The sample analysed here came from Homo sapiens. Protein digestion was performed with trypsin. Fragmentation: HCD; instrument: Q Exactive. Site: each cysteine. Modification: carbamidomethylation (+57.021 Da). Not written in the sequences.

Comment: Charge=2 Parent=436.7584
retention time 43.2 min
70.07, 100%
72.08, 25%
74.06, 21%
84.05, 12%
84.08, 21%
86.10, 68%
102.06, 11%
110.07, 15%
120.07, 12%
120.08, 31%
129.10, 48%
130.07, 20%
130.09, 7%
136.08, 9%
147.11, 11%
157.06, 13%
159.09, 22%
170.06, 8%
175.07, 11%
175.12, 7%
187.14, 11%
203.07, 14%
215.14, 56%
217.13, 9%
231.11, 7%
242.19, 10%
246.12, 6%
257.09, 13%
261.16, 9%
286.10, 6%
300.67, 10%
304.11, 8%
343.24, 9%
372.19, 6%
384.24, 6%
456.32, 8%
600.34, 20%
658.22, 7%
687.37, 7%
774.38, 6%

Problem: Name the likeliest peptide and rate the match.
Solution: SDTLIKPV
How sure: very strong

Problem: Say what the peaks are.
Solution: 70.07 is Imm-P; 72.08 is Imm-V; 74.06 is Imm-T; 84.08 is Imm-K-NH3; 86.10 is Imm-L/I; 175.07 is a2+; 203.07 is b2+; 215.14 is y2+; 242.19 is internal-IK; 286.10 is b3-H2O+; 304.11 is b3+; 343.24 is y3+; 384.24 is y7-H2O++; 456.32 is y4+

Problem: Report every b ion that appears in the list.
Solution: b2 and b3.